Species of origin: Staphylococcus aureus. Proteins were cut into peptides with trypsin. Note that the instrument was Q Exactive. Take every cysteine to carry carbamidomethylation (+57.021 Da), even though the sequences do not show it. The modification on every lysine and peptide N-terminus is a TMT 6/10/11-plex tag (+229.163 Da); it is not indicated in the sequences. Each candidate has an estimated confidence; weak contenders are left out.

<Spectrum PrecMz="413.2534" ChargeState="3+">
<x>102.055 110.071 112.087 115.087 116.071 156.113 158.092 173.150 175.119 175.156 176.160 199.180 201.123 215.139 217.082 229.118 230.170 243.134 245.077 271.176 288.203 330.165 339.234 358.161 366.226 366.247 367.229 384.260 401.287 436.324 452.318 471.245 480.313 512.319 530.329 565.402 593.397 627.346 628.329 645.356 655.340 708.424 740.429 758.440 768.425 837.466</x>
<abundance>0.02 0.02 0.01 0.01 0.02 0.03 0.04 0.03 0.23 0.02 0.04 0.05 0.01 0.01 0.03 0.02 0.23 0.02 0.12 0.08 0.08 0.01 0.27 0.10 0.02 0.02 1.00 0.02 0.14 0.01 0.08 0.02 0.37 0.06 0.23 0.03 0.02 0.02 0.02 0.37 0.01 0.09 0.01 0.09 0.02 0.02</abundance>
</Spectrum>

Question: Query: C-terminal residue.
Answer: Arginine [R].

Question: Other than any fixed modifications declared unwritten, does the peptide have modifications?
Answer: No, nothing to report.

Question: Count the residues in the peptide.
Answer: The peptide has 8 residues.

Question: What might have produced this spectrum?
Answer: HLLDELIR 0.99

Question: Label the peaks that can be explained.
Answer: 367.23 (b1); 480.31 (b2); 645.36 (y5); 339.23 (a1); 230.17 (intact tag); 175.12 (y1); 530.33 (y4); 401.29 (y3); 245.08 (int DE); 358.16 (int LDE); 758.44 (y6); 708.42 (b4); 271.18 (y2-17); 452.32 (a2); 288.20 (y2); 512.32 (y4-18); 158.09 (y1-17); 565.40 (a3); 217.08 (int DE-28); 384.26 (y3-17); 243.13 (int EL); 229.12 (int LD); 102.06 (E immonium); 837.47 (b5); 110.07 (H immonium); 627.35 (y5-18); 593.40 (b3); 471.25 (int LLDE); 628.33 (y5-17); 215.14 (int EL-28); 112.09 (R-17 immonium); 201.12 (int LD-28); 740.43 (y6-18)

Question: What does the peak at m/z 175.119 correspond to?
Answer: The ion y1 accounts for m/z 175.119: the last residue (R), charge 1+.

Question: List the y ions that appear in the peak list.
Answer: y1, y2, y3, y4, y5 and y6.

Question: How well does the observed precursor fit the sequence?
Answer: The m/z should be 413.2537 in theory, so the error is -0.8 ppm.